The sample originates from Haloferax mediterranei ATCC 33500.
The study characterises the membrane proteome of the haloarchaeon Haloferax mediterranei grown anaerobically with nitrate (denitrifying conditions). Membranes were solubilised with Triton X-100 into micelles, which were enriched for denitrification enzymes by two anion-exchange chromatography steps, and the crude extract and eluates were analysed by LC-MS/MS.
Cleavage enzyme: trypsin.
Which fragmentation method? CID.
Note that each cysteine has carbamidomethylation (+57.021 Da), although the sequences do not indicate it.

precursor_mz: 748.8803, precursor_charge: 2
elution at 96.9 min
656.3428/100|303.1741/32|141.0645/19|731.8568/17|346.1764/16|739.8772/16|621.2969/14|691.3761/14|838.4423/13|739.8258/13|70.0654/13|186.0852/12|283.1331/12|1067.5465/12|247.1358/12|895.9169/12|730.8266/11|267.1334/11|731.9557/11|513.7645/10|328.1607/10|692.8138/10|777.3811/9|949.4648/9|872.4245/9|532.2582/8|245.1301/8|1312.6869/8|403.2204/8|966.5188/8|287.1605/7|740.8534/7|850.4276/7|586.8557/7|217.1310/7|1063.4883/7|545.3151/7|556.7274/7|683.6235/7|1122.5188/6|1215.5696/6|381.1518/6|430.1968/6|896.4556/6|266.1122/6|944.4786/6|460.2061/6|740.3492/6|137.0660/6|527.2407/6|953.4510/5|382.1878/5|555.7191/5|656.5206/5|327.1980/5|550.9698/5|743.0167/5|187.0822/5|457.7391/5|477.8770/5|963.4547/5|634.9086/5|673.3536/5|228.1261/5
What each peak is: 70.0654 (immonium P); 186.0852 (b2); 266.1122 (b3-NH3); 283.1331 (b3); 303.1741 (y2); 430.1968 (b4); 621.2969 (internal-PFTQF); 656.3428 (y10++); 691.3761 (y5); 739.8772 (prec-H2O++); 838.4423 (y6); 949.4648 (y7-NH3); 953.4510 (b8); 966.5188 (y7); 1063.4883 (b9-H2O); 1067.5465 (y8)
Leading candidate: ANPFTQFFQLQR
Assignment confidence: near certain, 99%
PTMs: none; Calculated monoisotopic mass: 1495.7572 Da; Bonds covered: 8 of 11; Protein match: PHA granule-associated protein PhaP (phaP, I3R9Z2); Protein's organism: Haloferax mediterranei; Precursor neutral mass: 1495.746 Da